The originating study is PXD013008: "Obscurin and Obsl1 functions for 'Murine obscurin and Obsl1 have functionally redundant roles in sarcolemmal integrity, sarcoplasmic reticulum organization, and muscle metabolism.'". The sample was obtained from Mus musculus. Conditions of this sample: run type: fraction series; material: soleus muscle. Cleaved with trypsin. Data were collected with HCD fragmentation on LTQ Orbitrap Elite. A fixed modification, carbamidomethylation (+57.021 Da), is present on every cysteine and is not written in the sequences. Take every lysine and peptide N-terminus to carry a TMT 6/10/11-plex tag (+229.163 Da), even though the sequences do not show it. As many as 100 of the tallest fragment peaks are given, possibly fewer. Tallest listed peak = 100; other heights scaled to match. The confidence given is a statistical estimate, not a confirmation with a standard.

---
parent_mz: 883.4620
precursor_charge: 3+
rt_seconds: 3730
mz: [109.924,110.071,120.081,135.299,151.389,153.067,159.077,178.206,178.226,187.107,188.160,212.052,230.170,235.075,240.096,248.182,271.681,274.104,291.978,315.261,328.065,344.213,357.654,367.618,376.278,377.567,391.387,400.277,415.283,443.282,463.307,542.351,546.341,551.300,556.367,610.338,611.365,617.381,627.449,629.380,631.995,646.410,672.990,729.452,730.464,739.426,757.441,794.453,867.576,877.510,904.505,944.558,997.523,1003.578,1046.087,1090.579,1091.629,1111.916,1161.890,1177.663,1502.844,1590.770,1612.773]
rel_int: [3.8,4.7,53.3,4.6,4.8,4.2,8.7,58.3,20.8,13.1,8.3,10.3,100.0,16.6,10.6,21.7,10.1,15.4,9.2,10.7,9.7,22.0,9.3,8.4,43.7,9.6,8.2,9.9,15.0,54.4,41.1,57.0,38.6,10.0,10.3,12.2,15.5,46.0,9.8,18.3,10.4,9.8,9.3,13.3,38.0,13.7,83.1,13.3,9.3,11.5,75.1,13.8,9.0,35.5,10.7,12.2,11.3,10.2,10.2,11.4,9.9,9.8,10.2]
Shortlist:
#1 NVVSQFVSSM(+15.99)SASADVLAM(+15.99)SK (99%)
Molecular formula: C107[13C]8H192N26[15N]2O38S2 | Mass error: +1.5 ppm | Matched intensity: 67% | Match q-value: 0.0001 | Measured neutral mass: 2647.364 Da | Order not shown by the fragments: M10-V16, L17-A18
Ions assigned: {"y1 +K": 376.278, "y2 +S": 463.307, "y3 +M(+15.99)": 610.338, "y5 +LA": 794.453, "b1 +N": 344.213, "b2 +V": 443.282, "b3 +V": 542.351, "b4 +S": 629.380, "b5 +Q": 757.441, "b6 +F": 904.505, "b7 +V": 1003.578, "b9 +SS": 1177.663, "y3-CH4SO": 546.341, "y4-CH4SO": 617.381, "y5-CH4SO": 730.464, "y7-CH4SO": 944.558, "b4-H2O": 611.365, "b5-H2O": 739.426, "a2": 415.283, "int. SA": 159.077, "int. VS": 187.107, "int. SM(+15.99)": 235.075, "int. SAD": 274.104, "F immonium": 120.081, "tag ion": 230.170}